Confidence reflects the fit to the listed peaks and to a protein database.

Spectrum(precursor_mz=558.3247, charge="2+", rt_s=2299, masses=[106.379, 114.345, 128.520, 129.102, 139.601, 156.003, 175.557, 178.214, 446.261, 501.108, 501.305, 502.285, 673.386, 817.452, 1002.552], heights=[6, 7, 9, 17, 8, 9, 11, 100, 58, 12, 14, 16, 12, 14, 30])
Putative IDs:
1. ISK(+114.04)NIPTTK (90%)
PTMs: a diglycine remnant of ubiquitin on K3; Formula: C48H86N14O16; Monoisotopic mass: 1114.6346 Da; Bonds covered: 3 of 8; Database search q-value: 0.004; Protein: Kinase D-interacting substrate of 220 kDa (KIDINS220, Q9ULH0); Position in protein: 1005-1013; Organism: Homo sapiens
Marked peaks:
y1-H2O 129.102
y4 446.261
y6 673.386
y8 1002.552

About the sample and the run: Species sampled: Homo sapiens. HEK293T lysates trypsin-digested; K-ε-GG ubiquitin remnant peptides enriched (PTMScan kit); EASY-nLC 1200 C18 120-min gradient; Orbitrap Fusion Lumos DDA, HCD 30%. Recorded for this sample: strain: HEK293T; material: cells; genotype: mysterin RING finger mutant (H4014N) overexpression; extract: K-ε-GG ubiquitin remnant peptide enrichment. Digestion of the proteins employed trypsin. Instrument: Orbitrap Fusion Lumos; fragmentation: HCD.